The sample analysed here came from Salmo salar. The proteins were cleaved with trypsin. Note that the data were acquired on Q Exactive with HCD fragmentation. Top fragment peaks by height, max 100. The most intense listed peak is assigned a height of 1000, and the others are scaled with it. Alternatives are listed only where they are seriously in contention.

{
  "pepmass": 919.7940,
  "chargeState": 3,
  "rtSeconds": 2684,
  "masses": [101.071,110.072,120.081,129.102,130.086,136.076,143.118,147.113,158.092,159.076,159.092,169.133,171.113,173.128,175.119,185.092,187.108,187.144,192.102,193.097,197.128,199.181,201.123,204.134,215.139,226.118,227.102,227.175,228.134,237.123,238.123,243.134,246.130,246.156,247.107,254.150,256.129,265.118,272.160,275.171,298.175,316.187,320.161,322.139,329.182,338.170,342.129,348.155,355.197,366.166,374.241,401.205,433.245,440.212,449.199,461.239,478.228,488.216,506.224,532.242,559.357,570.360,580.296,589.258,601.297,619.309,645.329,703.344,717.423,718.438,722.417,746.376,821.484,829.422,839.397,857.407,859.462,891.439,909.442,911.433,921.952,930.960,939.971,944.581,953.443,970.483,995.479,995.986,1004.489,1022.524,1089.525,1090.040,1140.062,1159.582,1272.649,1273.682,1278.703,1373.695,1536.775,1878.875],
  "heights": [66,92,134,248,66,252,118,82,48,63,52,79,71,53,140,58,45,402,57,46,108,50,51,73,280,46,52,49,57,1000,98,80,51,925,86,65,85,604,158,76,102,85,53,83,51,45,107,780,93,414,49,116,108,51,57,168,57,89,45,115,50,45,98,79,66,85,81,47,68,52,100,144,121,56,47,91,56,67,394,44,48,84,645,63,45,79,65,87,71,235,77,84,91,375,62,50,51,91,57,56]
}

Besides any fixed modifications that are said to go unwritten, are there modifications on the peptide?
No modifications to list.

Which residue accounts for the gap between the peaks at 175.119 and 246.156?
Measured gap 71.037 versus residue mass 71.037: a match to alanine (A).

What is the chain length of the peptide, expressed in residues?
Residues: 25.

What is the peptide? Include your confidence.
TYTITGLEPGTSYTIHIYTINGDAR (confidence 0.99)

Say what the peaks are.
[(110.072, "Imm-H"), (136.076, "Imm-Y"), (143.118, "internal-GL-28"), (158.092, "y1-17"), (159.076, "internal-TG"), (171.113, "internal-GL"), (175.119, "y1"), (187.144, "internal-TI-28"), (197.128, "internal-TI-18"), (215.139, "internal-TI"), (227.102, "internal-EP"), (228.134, "internal-IN"), (237.123, "a2"), (243.134, "internal-LE"), (246.156, "y2"), (247.107, "b2-18"), (254.150, "internal-ITG-18"), (256.129, "internal-PGT"), (265.118, "b2"), (272.160, "internal-ITG"), (298.175, "internal-TIT-18"), (316.187, "internal-TIT"), (329.182, "internal-TIN"), (338.170, "a3"), (348.155, "b3-18"), (366.166, "b3"), (401.205, "internal-TGLE"), (461.239, "b4-18"), (506.224, "internal-PGTSY"), (532.242, "y5"), (580.296, "b5"), (619.309, "b6-18"), (645.329, "y6"), (746.376, "y7"), (891.439, "y16^2+"), (909.442, "y8"), (930.960, "y17-18^2+"), (939.971, "y17^2+"), (995.479, "y18-18^2+"), (995.986, "y18-17^2+"), (1004.489, "y18^2+"), (1022.524, "y9"), (1089.525, "y20^2+"), (1140.062, "y21^2+"), (1159.582, "y10"), (1272.649, "y11"), (1373.695, "y12"), (1536.775, "y13")]

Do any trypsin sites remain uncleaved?
The peptide contains none.

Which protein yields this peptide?
Fibronectin (LOC106593628, A0ABM3D587), residues 1973 to 1997; it is shared, with other genes numbering 2.

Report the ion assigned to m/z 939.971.
The peak at m/z 939.971 comes from y17^2+, that is, the last 17 residues (PGTSYTIHIYTINGDAR), charge 2+.